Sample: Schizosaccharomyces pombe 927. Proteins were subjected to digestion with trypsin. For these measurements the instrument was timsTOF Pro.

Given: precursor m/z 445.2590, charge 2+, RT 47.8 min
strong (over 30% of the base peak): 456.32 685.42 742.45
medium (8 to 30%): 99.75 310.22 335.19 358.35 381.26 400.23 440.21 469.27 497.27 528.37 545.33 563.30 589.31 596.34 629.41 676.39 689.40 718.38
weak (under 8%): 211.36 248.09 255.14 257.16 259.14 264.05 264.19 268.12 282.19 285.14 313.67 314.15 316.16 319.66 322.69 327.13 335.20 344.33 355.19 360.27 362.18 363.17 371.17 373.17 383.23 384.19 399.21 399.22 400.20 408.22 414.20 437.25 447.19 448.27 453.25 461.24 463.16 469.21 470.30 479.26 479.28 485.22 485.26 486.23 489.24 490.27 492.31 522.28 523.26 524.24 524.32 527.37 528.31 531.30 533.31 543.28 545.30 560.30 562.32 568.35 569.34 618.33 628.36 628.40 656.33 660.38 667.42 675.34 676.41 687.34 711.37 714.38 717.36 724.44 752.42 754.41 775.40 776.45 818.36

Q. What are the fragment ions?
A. 264.19 y5++; 310.22 internal PLV; 363.17 b4+; 383.23 internal TAPL; 456.32 y4+; 628.40 y6+; 667.42 y7-H2O+; 685.42 y7+; 724.44 y8-H2O+; 742.45 y8+

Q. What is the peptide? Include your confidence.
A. FGGTAPLVK
Confidence: 98%

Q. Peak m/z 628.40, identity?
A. The ion at m/z 628.40 is y6+, corresponding to the last 6 residues (TAPLVK), charge 1+.

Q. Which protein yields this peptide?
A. Probable UTP--glucose-1-phosphate uridylyltransferase (fyu1, P78811), residues 421 to 429.

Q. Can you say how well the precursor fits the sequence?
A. Calc. m/z 445.2607, error -3.9 ppm.